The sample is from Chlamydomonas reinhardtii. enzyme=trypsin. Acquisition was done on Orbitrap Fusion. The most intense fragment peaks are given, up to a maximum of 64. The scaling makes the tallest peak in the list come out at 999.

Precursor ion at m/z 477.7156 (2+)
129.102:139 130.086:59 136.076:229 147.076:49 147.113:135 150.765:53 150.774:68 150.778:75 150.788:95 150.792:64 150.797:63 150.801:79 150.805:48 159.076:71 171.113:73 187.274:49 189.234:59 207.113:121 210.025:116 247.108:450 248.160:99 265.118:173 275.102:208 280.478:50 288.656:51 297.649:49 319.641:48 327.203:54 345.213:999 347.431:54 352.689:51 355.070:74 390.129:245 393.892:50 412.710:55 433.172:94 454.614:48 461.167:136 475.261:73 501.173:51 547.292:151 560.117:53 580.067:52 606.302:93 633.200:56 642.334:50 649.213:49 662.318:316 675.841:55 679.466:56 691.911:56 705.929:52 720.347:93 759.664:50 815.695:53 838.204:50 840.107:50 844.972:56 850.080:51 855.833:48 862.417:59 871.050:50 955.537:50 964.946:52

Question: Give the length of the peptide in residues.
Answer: Residues: 8.

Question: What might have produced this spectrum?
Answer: EYDAMPTK
Estimated probability: 99%

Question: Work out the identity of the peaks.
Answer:
* 345.21 = y3
* 662.32 = y6
* 390.13 = b3-H2O
* 136.08 = imm. Y
* 275.10 = b2-H2O
* 265.12 = a2
* 547.29 = y5
* 129.10 = y1-H2O
* 461.17 = b4-H2O
* 147.11 = y1
* 248.16 = y2
* 130.09 = y1-NH3
* 327.20 = y3-H2O

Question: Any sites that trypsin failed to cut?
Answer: No missed sites.

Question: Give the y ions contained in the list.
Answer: y1, y2, y3, y5 and y6.

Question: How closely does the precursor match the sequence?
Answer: Since the calculated m/z is 477.7155, the error works out to +0.2 ppm.

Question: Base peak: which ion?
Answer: At m/z 345.213 the ion is y3, which denotes the last 3 residues (PTK), charge 1+.